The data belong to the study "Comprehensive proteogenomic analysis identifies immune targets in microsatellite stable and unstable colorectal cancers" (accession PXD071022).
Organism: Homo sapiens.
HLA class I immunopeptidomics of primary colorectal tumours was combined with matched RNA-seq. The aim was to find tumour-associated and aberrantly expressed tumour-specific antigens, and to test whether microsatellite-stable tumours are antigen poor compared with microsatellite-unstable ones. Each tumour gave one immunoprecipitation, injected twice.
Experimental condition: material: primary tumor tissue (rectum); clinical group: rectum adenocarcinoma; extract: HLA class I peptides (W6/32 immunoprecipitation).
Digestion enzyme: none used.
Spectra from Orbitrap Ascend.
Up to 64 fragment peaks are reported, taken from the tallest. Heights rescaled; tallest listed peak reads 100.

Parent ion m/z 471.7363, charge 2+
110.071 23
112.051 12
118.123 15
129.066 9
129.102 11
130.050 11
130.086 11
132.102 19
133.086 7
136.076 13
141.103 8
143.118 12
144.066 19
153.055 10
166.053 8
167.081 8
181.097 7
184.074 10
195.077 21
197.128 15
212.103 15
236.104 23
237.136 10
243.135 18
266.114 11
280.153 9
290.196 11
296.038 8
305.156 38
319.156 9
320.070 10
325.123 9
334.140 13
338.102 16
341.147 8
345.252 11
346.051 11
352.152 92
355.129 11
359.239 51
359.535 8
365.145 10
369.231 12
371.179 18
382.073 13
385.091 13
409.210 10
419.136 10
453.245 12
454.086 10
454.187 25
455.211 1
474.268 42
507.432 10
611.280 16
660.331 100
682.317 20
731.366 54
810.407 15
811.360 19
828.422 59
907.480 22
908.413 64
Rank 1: NPAGEDARL, probability 99%
Formula: C38H63N13O15
Precursor error: +1.5 ppm
Explained intensity: 32%
Protein: Hemicentin-2 (HMCN2, Q8NDA2)
Position in protein: 3303-3311
Residues whose order the peaks leave open: G4-E5, A7-R8
Marked peaks:
110.071 23 n/a
112.051 12 n/a
118.123 15 n/a
129.066 9 n/a
129.102 11 n/a
130.050 11 n/a
130.086 11 n/a
132.102 19 y1
133.086 7 n/a
136.076 13 n/a
141.103 8 n/a
143.118 12 n/a
144.066 19 n/a
153.055 10 n/a
166.053 8 n/a
167.081 8 n/a
181.097 7 n/a
184.074 10 n/a
195.077 21 b2-NH3
197.128 15 n/a
212.103 15 b2
236.104 23 n/a
237.136 10 n/a
243.135 18 n/a
266.114 11 b3-NH3
280.153 9 n/a
290.196 11 n/a
296.038 8 n/a
305.156 38 n/a
319.156 9 n/a
320.070 10 n/a
325.123 9 n/a
334.140 13 n/a
338.102 16 n/a
341.147 8 n/a
345.252 11 n/a
346.051 11 n/a
352.152 92 n/a
355.129 11 n/a
359.239 51 y3
359.535 8 n/a
365.145 10 n/a
369.231 12 n/a
371.179 18 n/a
382.073 13 n/a
385.091 13 n/a
409.210 10 n/a
419.136 10 n/a
453.245 12 n/a
454.086 10 n/a
454.187 25 n/a
455.211 1 n/a
474.268 42 y4
507.432 10 n/a
611.280 16 n/a
660.331 100 y6
682.317 20 n/a
731.366 54 y7
810.407 15 y8-H2O
811.360 19 n/a
828.422 59 y8
907.480 22 n/a
908.413 64 n/a